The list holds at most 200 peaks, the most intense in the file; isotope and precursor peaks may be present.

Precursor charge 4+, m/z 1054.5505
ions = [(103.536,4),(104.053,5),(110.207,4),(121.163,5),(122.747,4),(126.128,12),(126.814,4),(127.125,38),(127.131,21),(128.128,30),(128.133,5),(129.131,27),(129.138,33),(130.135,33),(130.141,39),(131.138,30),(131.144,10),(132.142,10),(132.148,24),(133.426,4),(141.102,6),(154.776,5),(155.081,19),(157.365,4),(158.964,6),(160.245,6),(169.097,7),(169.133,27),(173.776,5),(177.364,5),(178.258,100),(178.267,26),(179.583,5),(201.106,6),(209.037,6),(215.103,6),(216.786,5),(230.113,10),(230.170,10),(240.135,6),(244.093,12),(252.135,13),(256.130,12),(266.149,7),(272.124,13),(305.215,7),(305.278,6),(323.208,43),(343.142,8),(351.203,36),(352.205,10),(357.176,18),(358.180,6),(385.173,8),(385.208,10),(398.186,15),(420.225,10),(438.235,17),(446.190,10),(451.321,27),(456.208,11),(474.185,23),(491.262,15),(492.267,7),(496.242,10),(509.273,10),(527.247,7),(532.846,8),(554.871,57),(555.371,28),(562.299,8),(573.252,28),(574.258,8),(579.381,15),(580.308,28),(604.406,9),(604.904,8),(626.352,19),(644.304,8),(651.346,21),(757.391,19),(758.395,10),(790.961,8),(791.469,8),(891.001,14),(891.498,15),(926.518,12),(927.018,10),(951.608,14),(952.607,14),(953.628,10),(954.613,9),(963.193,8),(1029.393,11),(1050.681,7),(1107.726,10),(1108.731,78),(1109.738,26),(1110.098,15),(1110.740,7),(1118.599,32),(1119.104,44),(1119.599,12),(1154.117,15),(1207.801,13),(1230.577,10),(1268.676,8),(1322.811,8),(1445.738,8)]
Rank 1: IQDVGLMPMGGMVPGPVSAAAPASEAAEEEDVPK(+304.21)QK(+304.21) 90%
Mods: a TMTpro tag on K34 and a TMTpro tag on K36; Molecular formula: C170[13C]14H302N42[15N]4O59S3; Cleavages seen: 14 of 35; Protein: Large ribosomal subunit protein bL12m (Mrpl12, Q9DB15); Protein positions: 93-128; Organism: Mus musculus; Observed mass: 4214.173 Da; Order taken from the database: I1-D3, V4-L6, P8-M12, V13-V17, S18-A20, P22-E25, A27-E28, E29-D31, P33-K34
Peak annotations:
- y4+, 1108.73
- y4++, 554.87
- y15++ 13C, 1119.10
- reporter, 130.14
- reporter, 127.13
- VPGP internal, 351.20
- reporter, 129.14
- reporter, 130.14
- y15++, 1118.60
- reporter, 128.13
- reporter, 131.14
- PMGGMV internal, 573.25
- y4++ 13C, 555.37
- y1+, 451.32
- reporter, 129.13
- y4+ 13C, 1109.74
- reporter, 132.15
- PMGGM internal, 474.19
- reporter, 127.13
- b6+, 626.35
- b7+, 757.39
- b3+, 357.18
- b4-H2O+, 438.24
- y2+, 579.38
- y15-NH3++, 1110.10
- y16++, 1154.12
- y10++ 13C, 891.50
- y10++, 891.00
- PGP internal, 252.14
- y5+, 1207.80
- DVG internal, 272.12
- y15++ 13C2, 1119.60
- y11++, 926.52
- PAS internal, 256.13
- reporter, 126.13
- PASEA internal, 456.21
- SAA internal, 230.11
- VPGP internal 13C, 352.21
- PGPVSA internal, 509.27
- reporter, 131.14
- b12+, 1230.58
- reporter, 132.14
- b5-NH3+, 496.24
- DVGL internal, 385.21
- y11++ 13C, 927.02
- b7+ 13C, 758.40
- y5++, 604.41
- y8++, 790.96
- y19++, 1268.68
- PMGG internal, 343.14
- y8++ 13C, 791.47
- y5++ 13C, 604.90
- PASE internal, 385.17
- PMGGMV internal 13C, 574.26
- PASEAA internal, 527.25
- cleaved tag, 305.22
- y4+ 13C2, 1110.74
- b3+ 13C, 358.18
- AAP internal, 240.14
- M immonium, 104.05
- reporter, 128.13

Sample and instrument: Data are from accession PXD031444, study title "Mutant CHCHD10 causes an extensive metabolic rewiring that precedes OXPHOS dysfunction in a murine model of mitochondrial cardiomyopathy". The biological source of the sample is Mus musculus. Experimental condition: material: heart. The peptides come from proteins digested with trypsin. Mass spectrometer: Orbitrap Fusion Lumos. Fragmentation method: HCD.